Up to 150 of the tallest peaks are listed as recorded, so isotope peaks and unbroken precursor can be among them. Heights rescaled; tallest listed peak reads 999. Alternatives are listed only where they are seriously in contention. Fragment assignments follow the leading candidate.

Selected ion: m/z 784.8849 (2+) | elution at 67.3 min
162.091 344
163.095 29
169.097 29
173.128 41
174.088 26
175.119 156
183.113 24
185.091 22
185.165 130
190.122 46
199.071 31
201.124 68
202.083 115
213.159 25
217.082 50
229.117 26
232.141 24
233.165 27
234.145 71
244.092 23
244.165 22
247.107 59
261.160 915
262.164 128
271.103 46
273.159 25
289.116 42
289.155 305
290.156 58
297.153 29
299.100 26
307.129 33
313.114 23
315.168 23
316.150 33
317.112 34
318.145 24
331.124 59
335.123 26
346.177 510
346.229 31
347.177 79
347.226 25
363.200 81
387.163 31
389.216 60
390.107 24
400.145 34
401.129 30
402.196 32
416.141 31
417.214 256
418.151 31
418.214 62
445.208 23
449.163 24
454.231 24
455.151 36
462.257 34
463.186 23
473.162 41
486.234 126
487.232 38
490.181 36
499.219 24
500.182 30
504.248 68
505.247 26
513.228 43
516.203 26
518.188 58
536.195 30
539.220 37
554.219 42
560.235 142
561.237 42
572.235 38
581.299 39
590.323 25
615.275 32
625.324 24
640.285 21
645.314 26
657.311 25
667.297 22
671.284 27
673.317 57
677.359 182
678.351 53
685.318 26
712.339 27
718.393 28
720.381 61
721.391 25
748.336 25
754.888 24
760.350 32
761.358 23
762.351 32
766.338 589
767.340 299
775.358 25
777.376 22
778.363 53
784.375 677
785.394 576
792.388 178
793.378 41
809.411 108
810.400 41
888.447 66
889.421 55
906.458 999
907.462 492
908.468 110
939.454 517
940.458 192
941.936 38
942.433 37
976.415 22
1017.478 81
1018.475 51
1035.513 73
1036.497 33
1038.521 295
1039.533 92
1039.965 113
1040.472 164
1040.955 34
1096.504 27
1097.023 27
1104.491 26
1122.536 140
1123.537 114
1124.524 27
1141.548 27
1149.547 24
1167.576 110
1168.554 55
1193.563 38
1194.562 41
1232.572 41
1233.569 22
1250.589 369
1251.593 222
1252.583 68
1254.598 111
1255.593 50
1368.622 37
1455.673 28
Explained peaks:
m/z 175.12: y1 +R
m/z 363.20: y3 +TS
m/z 590.32: y5 +NI
m/z 677.36: y6 +S
m/z 792.39: y7 +D
m/z 939.45: y8 +F
m/z 1038.52: y9 +V
m/z 1167.58: y10 +E
m/z 1254.60: y11 +S
m/z 1455.67: y13 +SN
m/z 201.12: b2 +LS
m/z 315.17: b3 +N
m/z 402.20: b4 +S
m/z 777.38: b7 +EVF
m/z 346.18: y3-NH3
m/z 775.36: y7-NH3
m/z 1149.55: y10-H2O
m/z 183.11: b2-H2O
m/z 297.15: b3-H2O
m/z 513.23: b5-H2O
m/z 760.35: b7-NH3
m/z 173.13: a2
m/z 271.10: int(SNS-H2O)
m/z 289.12: int(SNS)
m/z 299.10: int(DSN-H2O)
m/z 313.11: int(NSE-H2O)
m/z 316.15: int(SEV)
m/z 317.11: int(DSN)
m/z 331.12: int(NSE)
m/z 347.18: y3-NH3 isotope
m/z 761.36: b7-NH3 isotope
m/z 940.46: y8 isotope
m/z 1039.53: y9 isotope
m/z 1255.59: y11 isotope
Peptide call: LSNSEVFDSNITSR, probability 0.99
Modifications: none
Calculated mass: 1567.7478 Da
Error: +4.7 ppm
Matched intensity: 23%
Bond coverage: 11 of 13
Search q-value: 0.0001

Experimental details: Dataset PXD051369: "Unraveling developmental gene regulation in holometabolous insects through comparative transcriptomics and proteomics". Origin (species): Bombyx mori. Sample details: material: whole animal; time: egg, freshly laid (white); stage: egg. Digestion: trypsin. Instrument: Orbitrap Exploris 480 (fragmentation by HCD).